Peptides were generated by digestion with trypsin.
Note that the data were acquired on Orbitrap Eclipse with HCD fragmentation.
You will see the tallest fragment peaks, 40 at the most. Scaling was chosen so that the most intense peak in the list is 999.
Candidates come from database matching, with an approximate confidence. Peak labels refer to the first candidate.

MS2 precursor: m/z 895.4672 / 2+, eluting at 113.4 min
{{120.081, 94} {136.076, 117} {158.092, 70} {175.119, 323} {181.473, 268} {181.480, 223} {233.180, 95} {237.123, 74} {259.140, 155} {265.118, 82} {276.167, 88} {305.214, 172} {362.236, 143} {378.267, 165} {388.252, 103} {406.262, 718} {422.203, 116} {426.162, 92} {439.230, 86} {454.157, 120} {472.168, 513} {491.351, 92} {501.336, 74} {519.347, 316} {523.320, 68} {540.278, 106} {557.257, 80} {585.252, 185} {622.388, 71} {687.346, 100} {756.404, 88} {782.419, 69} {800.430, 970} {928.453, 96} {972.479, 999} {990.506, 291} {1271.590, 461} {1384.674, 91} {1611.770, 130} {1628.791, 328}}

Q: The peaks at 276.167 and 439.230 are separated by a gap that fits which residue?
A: The distance between the peaks is 163.063, which fits the residue mass of tyrosine (Y), 163.063.

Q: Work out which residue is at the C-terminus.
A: Arginine, R.

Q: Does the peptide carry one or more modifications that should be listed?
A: Yes: a TMTpro tag on the N-terminus.

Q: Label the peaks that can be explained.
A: [(175.119, "y1 +R"), (276.167, "y2 +T"), (439.230, "y3 +Y"), (540.278, "y4 +T"), (687.346, "y5 +F"), (800.430, "y6 +I"), (972.479, "y8 +GD"), (1271.590, "y11 +PSD"), (1384.674, "y12 +I"), (406.262, "b1 +(tmtpro)-T"), (519.347, "b2 +I"), (990.506, "b7"), (158.092, "y1-NH3"), (259.140, "y2-NH3"), (422.203, "y3-NH3"), (782.419, "y6-H2O"), (501.336, "b2-H2O"), (378.267, "a1"), (491.351, "a2"), (237.123, "internal TY-CO"), (265.118, "internal TY"), (472.168, "internal PSDGD"), (585.252, "internal PSDGDI"), (120.081, "imm. F"), (136.076, "imm. Y"), (305.214, "intact tag")]

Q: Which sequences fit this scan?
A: (tmtpro)-TIPSDGDIFTYTR - 99%